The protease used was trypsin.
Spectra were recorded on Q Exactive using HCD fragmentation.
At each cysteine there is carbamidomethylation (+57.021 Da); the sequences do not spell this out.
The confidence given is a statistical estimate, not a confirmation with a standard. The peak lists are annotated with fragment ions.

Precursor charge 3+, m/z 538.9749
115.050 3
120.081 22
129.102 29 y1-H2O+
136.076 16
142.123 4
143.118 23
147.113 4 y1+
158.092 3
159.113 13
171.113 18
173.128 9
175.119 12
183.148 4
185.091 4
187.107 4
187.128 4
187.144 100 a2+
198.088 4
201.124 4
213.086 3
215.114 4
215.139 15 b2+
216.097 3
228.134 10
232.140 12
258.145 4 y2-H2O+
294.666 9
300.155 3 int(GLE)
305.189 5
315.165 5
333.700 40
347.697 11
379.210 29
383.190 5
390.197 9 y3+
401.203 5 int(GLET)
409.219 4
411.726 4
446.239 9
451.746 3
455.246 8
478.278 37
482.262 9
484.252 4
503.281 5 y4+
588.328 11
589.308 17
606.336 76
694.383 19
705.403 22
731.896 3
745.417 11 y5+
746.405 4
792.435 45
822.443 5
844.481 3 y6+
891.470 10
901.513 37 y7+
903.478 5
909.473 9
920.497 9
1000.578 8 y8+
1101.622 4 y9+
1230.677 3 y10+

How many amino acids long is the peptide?
The peptide is 14 residues long.

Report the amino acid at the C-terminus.
K, lysine.

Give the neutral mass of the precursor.
Subtract 1.00728 from the m/z and multiply the result by 3: 1613.903 Da.

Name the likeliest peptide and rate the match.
{"TIGLETVGVK[+114.0429]INEK": "99%"}

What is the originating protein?
Thioredoxin reductase 1, cytoplasmic (Txnrd1, Q9JMH6), residues 413 to 426.

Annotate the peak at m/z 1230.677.
For m/z 1230.677, the assignment is y10+: the last 10 residues (ETVGVKINEK), charge 1+.